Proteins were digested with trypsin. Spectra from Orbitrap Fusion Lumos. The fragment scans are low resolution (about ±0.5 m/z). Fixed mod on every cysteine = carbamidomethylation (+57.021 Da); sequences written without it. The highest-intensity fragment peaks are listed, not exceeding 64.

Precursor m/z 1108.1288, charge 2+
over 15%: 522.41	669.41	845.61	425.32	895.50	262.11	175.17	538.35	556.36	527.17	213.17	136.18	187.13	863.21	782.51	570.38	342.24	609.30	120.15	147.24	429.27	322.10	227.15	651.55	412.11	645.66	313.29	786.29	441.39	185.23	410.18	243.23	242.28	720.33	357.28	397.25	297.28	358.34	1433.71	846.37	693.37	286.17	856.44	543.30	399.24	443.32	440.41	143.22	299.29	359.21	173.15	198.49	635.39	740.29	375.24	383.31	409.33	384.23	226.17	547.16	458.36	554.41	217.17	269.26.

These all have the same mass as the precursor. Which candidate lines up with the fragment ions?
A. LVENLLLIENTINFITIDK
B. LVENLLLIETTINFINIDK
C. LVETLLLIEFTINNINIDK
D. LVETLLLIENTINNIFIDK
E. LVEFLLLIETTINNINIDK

D; LVETLLLIENTINNIFIDK. For the b and y ions, the match counts are 5 for A, 6 for B, 12 for C, 14 for D and 6 for E.

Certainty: very strong
Assignments: y1 (147.24) | y2 (262.11) | y3 (375.24) | y4 (522.41) | y5 (635.39) | y12 (1433.71) | b2 (213.17) | b3 (342.24) | b4 (443.32) | b5 (556.36) | b6 (669.41) | b7 (782.51) | b8 (895.50) | b5-H2O (538.35) | a2 (185.23) | imm. F (120.15)